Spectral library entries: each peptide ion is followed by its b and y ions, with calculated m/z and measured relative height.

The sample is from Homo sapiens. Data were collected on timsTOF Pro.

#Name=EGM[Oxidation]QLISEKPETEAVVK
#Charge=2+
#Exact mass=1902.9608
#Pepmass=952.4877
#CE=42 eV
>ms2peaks
246.1812 : 59 "y2"
334.1067 : 40 "b3"
345.2496 : 8 "y3"
416.2867 : 22 "y4"
462.1653 : 9 "b4"
575.2494 : 100 "b5"
646.3770 : 18 "y6"
688.3334 : 64 "b6"
775.3655 : 22 "b7"
872.4724 : 48 "y8"
904.4081 : 34 "b8"
1000.5673 : 39 "y9"
1032.5031 : 38 "b9"
1129.6100 : 21 "y10"
1216.6420 : 15 "y11"
1329.7261 : 33 "y12"
1442.8101 : 8 "y13"
1488.6886 : 30 "b13"
END

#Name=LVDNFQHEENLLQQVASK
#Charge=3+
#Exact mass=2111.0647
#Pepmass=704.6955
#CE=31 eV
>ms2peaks
213.1598 : 33 "b2"
234.1448 : 32 "y2"
305.1819 : 38 "y3"
328.1867 : 34 "b3"
330.6874 : 26 "y6++"
404.2504 : 39 "y4"
442.2296 : 39 "b4"
443.7715 : 36 "y8++"
492.2327 : 35 "b8++"
500.7929 : 39 "y9++"
532.3090 : 26 "y5"
565.3142 : 55 "y10++"
589.2980 : 22 "b5"
613.7755 : 19 "b10++"
660.3675 : 100 "y6"
670.3175 : 46 "b11++"
698.3650 : 71 "y12++"
717.3566 : 29 "b6"
726.8595 : 74 "b12++"
762.3943 : 46 "y13++"
773.4516 : 58 "y7"
790.8888 : 33 "b13++"
835.9285 : 32 "y14++"
854.4155 : 29 "b7"
854.9181 : 51 "b14++"
886.5356 : 38 "y8"
892.9500 : 30 "y15++"
939.9709 : 32 "b16++"
950.4634 : 95 "y16++"
983.4581 : 22 "b8"
999.9976 : 46 "y17++"
1000.5786 : 34 "y9"
1112.5007 : 24 "b9"
1129.6212 : 25 "y10"
1226.5437 : 23 "b10"
1258.6637 : 59 "y11"
1339.6277 : 29 "b11"
1395.7227 : 6 "y12"
END

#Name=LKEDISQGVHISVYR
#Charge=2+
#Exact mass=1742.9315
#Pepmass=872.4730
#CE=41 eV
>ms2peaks
486.2558 : 97 "b4"
524.2827 : 34 "y4"
637.3668 : 81 "y5"
686.3719 : 67 "b6"
774.4257 : 36 "y6"
814.4305 : 81 "b7"
871.4520 : 69 "b8"
873.4941 : 100 "y7"
930.5156 : 34 "y8"
970.5204 : 16 "b9"
1107.5793 : 17 "b10"
1145.6062 : 86 "y10"
1220.6633 : 47 "b11"
1502.7598 : 80 "y13"
END

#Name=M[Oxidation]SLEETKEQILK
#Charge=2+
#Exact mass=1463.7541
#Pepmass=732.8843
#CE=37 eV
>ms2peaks
235.0747 : 55 "b2"
348.1588 : 43 "b3"
373.2809 : 100 "y3"
477.2014 : 45 "b4"
501.3395 : 49 "y4"
606.2440 : 28 "b5"
630.3821 : 36 "y5"
859.5247 : 70 "y7"
964.4292 : 17 "b8"
988.5673 : 50 "y8"
1092.4878 : 40 "b9"
1117.6100 : 34 "y9"
1205.5718 : 64 "b10"
1230.6940 : 35 "y10"
END

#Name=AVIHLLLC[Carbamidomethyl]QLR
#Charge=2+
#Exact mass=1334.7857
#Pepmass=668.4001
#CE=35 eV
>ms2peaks
284.1969 : 25 "b3"
416.2616 : 15 "y3"
421.2558 : 83 "b4"
534.3398 : 72 "b5"
576.2922 : 72 "y4"
647.4239 : 17 "b6"
689.3763 : 76 "y5"
760.5080 : 17 "b7"
802.4604 : 100 "y6"
915.5444 : 89 "y7"
1052.6034 : 47 "y8"
1165.6874 : 9 "y9"
END

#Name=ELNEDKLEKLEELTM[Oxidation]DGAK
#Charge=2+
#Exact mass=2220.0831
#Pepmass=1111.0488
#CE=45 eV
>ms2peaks
243.1339 : 80 "b2"
275.1714 : 49 "y3"
537.2337 : 29 "y5"
638.2814 : 44 "y6"
729.3414 : 20 "b6"
842.4254 : 40 "b7"
971.4680 : 22 "b8"
1009.4507 : 48 "y9"
1099.5630 : 100 "b9"
END

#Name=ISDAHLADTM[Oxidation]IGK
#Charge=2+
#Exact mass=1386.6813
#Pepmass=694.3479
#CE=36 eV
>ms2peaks
204.1343 : 37 "y2"
464.2537 : 46 "y4"
524.2463 : 62 "b5"
565.3014 : 40 "y5"
637.3304 : 53 "b6"
680.3284 : 48 "y6"
708.3675 : 40 "b7"
751.3655 : 100 "y7"
823.3945 : 45 "b8"
864.4495 : 54 "y8"
924.4421 : 18 "b9"
1001.5084 : 18 "y9"
1241.5830 : 11 "b12"
1274.6045 : 18 "y12"
END

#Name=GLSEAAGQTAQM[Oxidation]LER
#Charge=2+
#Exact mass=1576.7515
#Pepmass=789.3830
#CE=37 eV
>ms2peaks
258.1448 : 68 "b3"
387.1874 : 51 "b4"
417.2456 : 20 "y3"
458.2245 : 57 "b5"
529.2617 : 100 "b6"
564.2810 : 44 "y4"
586.2831 : 31 "b7"
692.3396 : 44 "y5"
714.3417 : 47 "b8"
763.3767 : 51 "y6"
815.3894 : 12 "b9"
864.4244 : 75 "y7"
886.4265 : 63 "b10"
992.4830 : 39 "y8"
1049.5044 : 78 "y9"
1120.5415 : 43 "y10"
1161.5205 : 9 "b12"
1191.5786 : 9 "y11"
1407.6533 : 21 "y13"
END

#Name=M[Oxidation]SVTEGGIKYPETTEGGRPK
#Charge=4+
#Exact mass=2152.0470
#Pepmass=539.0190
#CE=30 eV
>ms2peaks
235.0747 : 20 "b2"
244.1656 : 26 "y2"
334.1431 : 23 "b3"
372.7036 : 49 "y7++"
400.2667 : 28 "y3"
423.2274 : 30 "y8++"
435.1908 : 17 "b4"
457.2881 : 10 "y4"
487.7487 : 22 "y9++"
514.3096 : 100 "y5"
536.2751 : 33 "y10++"
541.7630 : 24 "b10++"
590.2894 : 21 "b11++"
617.8068 : 4 "y11++"
621.2549 : 23 "b6"
643.3522 : 73 "y6"
654.8107 : 9 "b12++"
678.2763 : 5 "b7"
681.8542 : 23 "y12++"
744.3999 : 46 "y7"
791.3604 : 6 "b8"
820.3796 : 15 "b15++"
845.4476 : 24 "y8"
859.9390 : 29 "y16++"
910.4629 : 11 "y17++"
919.4553 : 14 "b9"
974.4902 : 30 "y9"
1071.5430 : 19 "y10"
END

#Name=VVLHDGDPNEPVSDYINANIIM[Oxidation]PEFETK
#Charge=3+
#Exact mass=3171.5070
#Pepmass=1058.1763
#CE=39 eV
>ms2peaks
377.2031 : 100 "y3"
449.2871 : 40 "b4"
505.7468 : 42 "y8++"
524.2715 : 16 "y4"
538.7540 : 27 "b10++"
587.2804 : 46 "b11++"
621.3355 : 18 "b6"
636.8146 : 50 "b12++"
711.8503 : 33 "y12++"
736.3624 : 16 "b7"
737.8441 : 37 "b14++"
750.3668 : 86 "y6"
819.3757 : 30 "b15++"
833.4152 : 28 "b8"
875.9178 : 37 "b16++"
897.4022 : 76 "y7"
932.9392 : 44 "b17++"
947.4581 : 25 "b9"
968.4578 : 47 "b18++"
1010.4863 : 18 "y8"
1025.4792 : 42 "b19++"
1049.0140 : 59 "y18++"
1076.5007 : 35 "b10"
1082.0212 : 43 "b20++"
1138.5634 : 41 "b21++"
1212.0811 : 39 "b22++"
1237.6133 : 23 "y10"
1272.6219 : 14 "b12"
1308.6504 : 16 "y11"
1325.1287 : 20 "b24++"
1359.6539 : 25 "b13"
1422.6934 : 18 "y12"
END

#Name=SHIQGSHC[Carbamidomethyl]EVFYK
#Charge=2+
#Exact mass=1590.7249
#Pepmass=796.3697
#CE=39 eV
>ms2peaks
225.0982 : 62 "b2"
310.1761 : 80 "y2"
338.1823 : 42 "b3"
457.2445 : 78 "y3"
466.2408 : 100 "b4"
523.2623 : 19 "b5"
556.3130 : 27 "y4"
610.2944 : 24 "b6"
685.3555 : 15 "y5"
747.3533 : 28 "b7"
845.3862 : 22 "y6"
982.4451 : 46 "y7"
1036.4265 : 28 "b9"
1069.4772 : 45 "y8"
1126.4987 : 14 "y9"
1135.4949 : 16 "b10"
1254.5571 : 16 "y10"
1282.5634 : 12 "b11"
1367.6412 : 12 "y11"
END

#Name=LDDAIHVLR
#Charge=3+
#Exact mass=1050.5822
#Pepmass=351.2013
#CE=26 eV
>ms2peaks
288.2030 : 53 "y2"
387.2714 : 96 "y3"
469.7563 : 22 "y8++"
524.3303 : 100 "y4"
637.4144 : 32 "y5"
708.4515 : 21 "y6"
823.4785 : 31 "y7"
END